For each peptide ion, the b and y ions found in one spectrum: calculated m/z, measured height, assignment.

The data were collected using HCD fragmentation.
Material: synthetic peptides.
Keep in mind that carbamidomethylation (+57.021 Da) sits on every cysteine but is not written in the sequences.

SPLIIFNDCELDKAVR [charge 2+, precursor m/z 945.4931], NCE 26
175.119 149 y(1)+
185.092 85 b(2)+
274.187 68 y(2)+
298.176 869 b(3)+
345.224 157 y(3)+
411.260 999 b(4)+
473.319 308 y(4)+
524.344 536 b(5)+
588.346 119 y(5)+
671.413 156 b(6)+
683.825 144 y(11)++
701.430 73 y(6)+
740.367 317 y(12)++
785.456 26 b(7)+
796.909 343 y(13)++
830.473 67 y(7)+
853.451 185 y(14)++
900.483 172 b(8)+
901.977 112 y(15)++
990.504 356 y(8)+
1105.531 256 y(9)+
1189.556 21 b(10)+
1219.574 523 y(10)+
1366.642 789 y(11)+
1417.667 66 b(12)+
1479.726 628 y(12)+
1592.810 71 y(13)+

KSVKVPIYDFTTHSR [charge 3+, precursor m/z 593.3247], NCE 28
175.119 219 y(1)+
200.109 73 y(3)++
216.134 110 b(2)+
250.632 173 y(4)++
262.151 240 y(2)+
301.156 206 y(5)++
315.203 176 b(3)+
320.213 247 b(6)++
374.690 434 y(6)++
376.755 320 b(7)++
399.210 327 y(3)+
432.204 202 y(7)++
443.298 128 b(4)+
458.287 211 b(8)++
500.258 617 y(4)+
515.800 458 b(9)++
542.366 444 b(5)+
589.334 222 b(10)++
601.305 999 y(5)+
618.804 954 y(10)++
668.338 300 y(11)++
732.386 291 y(12)++
748.374 701 y(6)+
752.503 226 b(7)+
758.912 78 b(13)++
781.920 213 y(13)++
802.428 83 b(14)++
825.436 518 y(14)++
863.401 812 y(7)+
915.566 62 b(8)+
1026.464 635 y(8)+
1030.593 158 b(9)+
1236.601 381 y(10)+

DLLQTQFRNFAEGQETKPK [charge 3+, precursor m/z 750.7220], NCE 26
147.113 14 y(1)+
229.118 655 b(2)+
244.166 188 y(2)+
342.202 270 b(3)+
365.708 10 y(6)++
372.261 42 y(3)+
394.219 63 y(7)++
458.740 60 y(8)++
470.261 78 b(4)+
473.308 85 y(4)+
494.259 43 y(9)++
501.772 18 b(8)++
558.793 60 b(9)++
567.793 24 y(10)++
571.309 56 b(5)+
602.351 74 y(5)+
624.815 10 y(11)++
632.328 121 b(10)++
667.846 53 b(11)++
699.367 23 b(6)+
702.865 141 y(12)++
730.409 49 y(6)+
732.367 22 b(12)++
760.878 11 b(13)++
776.399 286 y(13)++
787.431 270 y(7)+
824.908 18 b(14)++
840.429 264 y(14)++
846.436 20 b(7)+
889.429 21 b(15)++
890.952 999 y(15)++
916.473 230 y(8)+
939.953 6 b(16)++
954.982 971 y(16)++
987.511 161 y(9)+
1002.537 58 b(8)+
1004.000 38 b(17)++
1011.524 488 y(17)++
1116.580 40 b(9)+
1134.579 17 y(10)+
1248.622 24 y(11)+
1263.648 23 b(10)+
1334.685 33 b(11)+
1463.728 24 b(12)+
1520.749 8 b(13)+

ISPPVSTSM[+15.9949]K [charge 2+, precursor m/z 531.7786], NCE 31
147.113 13 y(1)+
201.123 34 b(2)+
294.148 4 y(2)+
381.180 2 y(3)+
383.194 99 y(7)++
431.721 999 y(8)++
475.237 24 y(9)++
569.260 33 y(5)+
668.328 20 y(6)+
765.381 146 y(7)+
862.434 101 y(8)+
949.466 20 y(9)+

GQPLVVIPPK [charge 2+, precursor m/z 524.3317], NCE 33
147.113 68 y(1)+
186.087 274 b(2)+
244.166 113 y(2)+
283.140 18 b(3)+
341.218 999 y(3)+
396.224 9 b(4)+
431.792 302 y(8)++
454.302 112 y(4)+
495.293 12 b(5)+
553.371 92 y(5)+
594.361 9 b(6)+
652.439 293 y(6)+
765.523 111 y(7)+
862.576 350 y(8)+